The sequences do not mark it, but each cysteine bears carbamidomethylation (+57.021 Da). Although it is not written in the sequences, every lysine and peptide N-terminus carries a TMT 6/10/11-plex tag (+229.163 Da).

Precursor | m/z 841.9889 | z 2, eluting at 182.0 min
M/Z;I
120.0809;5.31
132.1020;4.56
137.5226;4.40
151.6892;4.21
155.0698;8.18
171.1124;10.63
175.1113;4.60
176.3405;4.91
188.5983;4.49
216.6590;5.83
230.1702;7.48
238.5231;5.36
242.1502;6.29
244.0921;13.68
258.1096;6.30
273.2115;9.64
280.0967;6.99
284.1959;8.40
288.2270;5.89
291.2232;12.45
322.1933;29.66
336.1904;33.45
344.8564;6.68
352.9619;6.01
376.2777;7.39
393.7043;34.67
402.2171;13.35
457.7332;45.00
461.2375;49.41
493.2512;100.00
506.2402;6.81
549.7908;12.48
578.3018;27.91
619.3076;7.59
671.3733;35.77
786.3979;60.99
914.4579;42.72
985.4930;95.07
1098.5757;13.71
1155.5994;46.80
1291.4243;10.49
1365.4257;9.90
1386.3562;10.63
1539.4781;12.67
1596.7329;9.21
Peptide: ACPLDQAIGLLVAI [99%]
Modified residues: only the fixed ones; Calculated monoisotopic mass: 1681.9640 Da; Precursor error: -0.4 ppm; Explained intensity: 47%; Backbone bonds with an ion: 8 of 13; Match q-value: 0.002; Protein match: Protein S100-A6 (S100A6, P06703); Order taken from the database: A1-C2, P3-L4, L10-A13
Peaks accounted for:
y1 +I 132.10
b2 +AC 461.24
b4 +PL 671.37
b5 +D 786.40
b6 +Q 914.46
b7 +A 985.49
b8 +I 1098.58
b9 +G 1155.60
y3-H2O 284.20
a1 273.21
internal IG 171.11
internal AIG 242.15
internal DQ 244.09
intact tag 230.17

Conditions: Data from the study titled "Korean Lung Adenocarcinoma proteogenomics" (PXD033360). Sample source (organism): Homo sapiens. Conditions of this sample: material: lung tissue; clinical group: never-smoker lung adenocarcinoma without EGFR or ALK alteration; extract: tryptic peptides, high-pH reversed-phase fraction, global proteome; fraction: 15. The peptides come from proteins digested with trypsin. The spectra come from Q Exactive, and fragmentation was by HCD.